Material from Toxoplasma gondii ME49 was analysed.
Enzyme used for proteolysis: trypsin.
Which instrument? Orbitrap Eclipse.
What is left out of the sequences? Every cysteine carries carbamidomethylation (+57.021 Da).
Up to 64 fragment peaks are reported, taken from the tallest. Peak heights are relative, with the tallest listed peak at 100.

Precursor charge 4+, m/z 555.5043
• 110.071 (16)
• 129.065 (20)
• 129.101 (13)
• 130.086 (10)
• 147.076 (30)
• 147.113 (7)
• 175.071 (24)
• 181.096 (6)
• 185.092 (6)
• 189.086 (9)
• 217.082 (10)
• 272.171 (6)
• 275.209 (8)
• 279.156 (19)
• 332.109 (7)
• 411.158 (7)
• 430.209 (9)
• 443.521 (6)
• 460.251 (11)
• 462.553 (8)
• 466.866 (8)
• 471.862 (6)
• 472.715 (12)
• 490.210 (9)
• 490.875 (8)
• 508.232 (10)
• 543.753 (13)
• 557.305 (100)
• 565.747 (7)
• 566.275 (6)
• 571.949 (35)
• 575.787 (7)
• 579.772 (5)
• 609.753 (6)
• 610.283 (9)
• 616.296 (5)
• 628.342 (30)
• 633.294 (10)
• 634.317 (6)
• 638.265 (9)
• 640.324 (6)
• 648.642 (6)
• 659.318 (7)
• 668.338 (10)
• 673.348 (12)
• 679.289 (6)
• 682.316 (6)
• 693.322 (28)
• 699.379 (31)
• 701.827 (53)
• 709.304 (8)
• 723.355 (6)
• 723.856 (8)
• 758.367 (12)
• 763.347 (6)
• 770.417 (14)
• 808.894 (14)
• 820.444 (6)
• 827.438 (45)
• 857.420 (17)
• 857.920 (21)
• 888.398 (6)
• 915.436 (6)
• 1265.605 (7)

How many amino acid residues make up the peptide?
The peptide is 22 residues long.

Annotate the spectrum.
272.17  y2 +PR
460.25  y4 +ST
557.31  y5 +P
279.16  y5^2+
628.34  y6 +A
699.38  y7 +A
770.42  y8 +A
827.44  y9 +G
575.79  y12^2+ +EGH
633.29  y13^2+ +D
701.83  y14^2+ +H
758.37  y15^2+ +I
808.89  y16^2+ +T
857.42  y17^2+ +P
571.95  y17^3+
682.32  y20^3+ +TDD
175.07  b2 +SS
147.08  a2
129.07  internal-GA
185.09  internal-PS
189.09  internal-ST
217.08  internal-TD
332.11  internal-TDD
693.32  internal-PTIHDE
110.07  imm. H
857.92  y17^2+ isotope

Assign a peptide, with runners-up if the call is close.
SSTDDPTIHDEGHGAAAPSTPR (confidence 99%)

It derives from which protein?
Microneme protein, putative (TGME49_208730, S8GKM2), residues 39 to 60.

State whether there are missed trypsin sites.
Missed cleavages: none.

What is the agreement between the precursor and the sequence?
Theoretical m/z 555.5044; mass error -0.3 ppm.